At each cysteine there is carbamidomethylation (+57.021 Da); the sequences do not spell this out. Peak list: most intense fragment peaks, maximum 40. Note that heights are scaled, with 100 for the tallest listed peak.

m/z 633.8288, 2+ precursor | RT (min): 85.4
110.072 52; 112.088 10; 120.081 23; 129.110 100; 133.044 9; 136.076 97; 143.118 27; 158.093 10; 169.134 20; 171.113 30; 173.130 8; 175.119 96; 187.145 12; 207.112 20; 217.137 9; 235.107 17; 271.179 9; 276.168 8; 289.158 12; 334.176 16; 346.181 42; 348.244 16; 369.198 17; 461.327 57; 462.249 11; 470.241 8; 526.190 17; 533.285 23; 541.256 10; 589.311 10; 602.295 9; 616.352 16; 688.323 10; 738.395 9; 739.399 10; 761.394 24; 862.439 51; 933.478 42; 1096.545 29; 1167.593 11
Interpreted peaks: 112.088 (immonium R-NH3), 136.076 (immonium Y), 143.118 (a2), 158.093 (y1-NH3), 171.113 (b2), 175.119 (y1), 207.112 (internal-AY-CO), 235.107 (internal-AY), 276.168 (y2), 334.176 (b3), 462.249 (y3), 533.285 (y4), 761.394 (y6), 862.439 (y7), 933.478 (y8), 1096.545 (y9), 1167.593 (y10)
Assignment: VAYATEVAWTR
Confidence: 99%
PTMs: none
Formula: C58H87N15O17
Monoisotopic mass: 1265.6404 Da
Mass error: +2.1 ppm
Matched intensity: 52%
Bond coverage: 9 of 10
Source protein: Myeloid-associated differentiation marker (MYADM, Q96S97)
Position in protein: 149-159
Organism: Homo sapiens
Cleavage: one end was not made by the enzyme
Stretches of unproven order: E6-V7

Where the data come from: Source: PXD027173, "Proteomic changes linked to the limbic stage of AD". Sampled organism(s): Homo sapiens. Cleaved with trypsin. Instrument used: Q Exactive HF. Fragmentation used: HCD.